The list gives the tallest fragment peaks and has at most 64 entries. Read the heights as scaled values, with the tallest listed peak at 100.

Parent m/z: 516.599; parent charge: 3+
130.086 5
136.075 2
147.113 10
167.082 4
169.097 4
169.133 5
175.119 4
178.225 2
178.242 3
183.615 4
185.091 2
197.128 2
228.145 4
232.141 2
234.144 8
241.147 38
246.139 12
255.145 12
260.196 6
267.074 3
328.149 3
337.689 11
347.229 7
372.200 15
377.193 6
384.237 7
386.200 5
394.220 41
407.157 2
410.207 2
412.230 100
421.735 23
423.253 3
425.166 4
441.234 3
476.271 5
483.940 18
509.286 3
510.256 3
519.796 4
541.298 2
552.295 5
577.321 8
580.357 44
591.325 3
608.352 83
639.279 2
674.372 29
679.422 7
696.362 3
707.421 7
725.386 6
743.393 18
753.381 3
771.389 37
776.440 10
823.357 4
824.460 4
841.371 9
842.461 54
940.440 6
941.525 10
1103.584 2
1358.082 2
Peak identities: 412.230 b4 | 608.352 b6 | 842.461 y8-H3PO4 | 580.357 a6 | 394.220 b4-H2O | 674.372 y6 | 421.735 y8-H3PO4(2+) | 743.393 y7-H3PO4 | 483.940 prec-H3PO4(3+) | 372.200 y7-H3PO4(2+) | 255.145 b5(2+) | 246.139 b5-H2O(2+) | 337.689 y6(2+) | 147.113 y1 | 941.525 y9-H3PO4 | 776.440 b8-H3PO4 | 841.371 y7 | 234.144 y2 | 577.321 y5 | 347.229 y3 | 707.421 b7 | 384.237 a4 | 679.422 a7 | 940.440 y8 | 169.133 int. PV-CO | 130.086 y1-NH3 | 476.271 y4 | 552.295 b11-H3PO4(2+) | 167.082 int. PS-H2O | 169.097 int. AP | 823.357 y7-H2O | 228.145 b2 | 519.796 y10-H3PO4(2+) | 509.286 b5 | 267.074 int. VS[+79.9663] | 441.234 int. PTEL | 328.149 int. PTE | 591.325 b6-NH3 | 1103.584 b11-H3PO4 | 185.091 int. PS | 197.128 int. PV
Potential peptides: {"RAPSPVVS[+79.9663]PTELSK": "99%"}
Mods: phosphorylation on S8 | Explained intensity: 81% | Source protein: SH3 and multiple ankyrin repeat domains protein 2 (Shank2, Q80Z38) | Residues: 1331-1344 | Protein's organism: Mus musculus | Neutral mass: 1546.775 Da | Stretches of unproven order: R1-A2, P3-S4

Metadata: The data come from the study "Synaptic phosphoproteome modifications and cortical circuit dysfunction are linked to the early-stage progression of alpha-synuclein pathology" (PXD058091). The origin of the sample is Mus musculus. Recorded for this sample: strain: C57; material: sensorimotor cortex homogenate; treatment: alpha-synuclein preformed fibrils; time: 3 months post-injection; extract: phosphopeptide enrichment (PolyMAC). Peptides were generated by digestion with trypsin. Instrument: Orbitrap Fusion Lumos; fragmentation: HCD.